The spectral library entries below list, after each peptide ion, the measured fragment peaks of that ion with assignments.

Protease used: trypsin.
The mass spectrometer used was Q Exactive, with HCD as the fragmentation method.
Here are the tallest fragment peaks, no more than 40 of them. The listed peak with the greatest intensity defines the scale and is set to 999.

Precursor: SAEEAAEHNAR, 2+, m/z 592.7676
86.097 ... 173
102.055 ... 198 (E immonium)
129.102 ... 299
131.081 ... 629 (a2)
158.092 ... 382 (y1-NH3)
159.076 ... 999 (b2)
175.119 ... 410 (y1)
179.048 ... 202
186.087 ... 287 (internal NA)
223.107 ... 249
244.093 ... 205
251.103 ... 505
259.092 ... 263 (internal EE)
288.119 ... 423 (b3)
301.187 ... 455
330.130 ... 162 (internal AEE)
343.162 ... 351
360.198 ... 237 (y3)
384.690 ... 211 (y7²⁺)
396.224 ... 159
417.159 ... 222 (b4)
449.212 ... 222 (y8²⁺)
497.257 ... 600 (y4)
500.763 ... 177
504.727 ... 460 (y9-H2O²⁺)
513.732 ... 527 (y9²⁺)
539.789 ... 145
549.252 ... 246 (y10²⁺)
574.283 ... 303
575.279 ... 319
583.763 ... 240 (prec-H2O²⁺)
584.291 ... 438
584.803 ... 325
626.300 ... 525 (y5)
697.336 ... 873 (y6)
768.373 ... 817 (y7)
897.415 ... 452 (y8)
899.463 ... 183
1000.516 ... 262
1026.457 ... 257 (y9)
Match confidence: 0.99

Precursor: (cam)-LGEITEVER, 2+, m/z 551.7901
84.045 ... 72 (E-H2O immonium)
84.081 ... 144
86.097 ... 861 (L/I immonium)
101.071 ... 77
102.055 ... 93 (E immonium)
110.071 ... 87
120.081 ... 132
129.102 ... 419
130.086 ... 64
136.075 ... 118
141.102 ... 107
143.118 ... 999 (a1)
145.097 ... 63
147.113 ... 168
157.133 ... 75
169.097 ... 81
173.092 ... 146
173.128 ... 200
175.119 ... 188 (y1)
183.113 ... 108
185.164 ... 67
200.139 ... 178 (a2)
201.086 ... 66
201.123 ... 161
228.134 ... 325 (b2)
228.169 ... 87
234.145 ... 159
244.165 ... 182
312.154 ... 94
319.139 ... 61
357.176 ... 170 (b3)
388.160 ... 58
532.272 ... 66 (y4)
633.319 ... 284 (y5)
657.394 ... 66
746.403 ... 170 (y6)
846.480 ... 62
875.445 ... 192 (y7)
903.533 ... 74
932.467 ... 379 (y8)
Match confidence: 0.85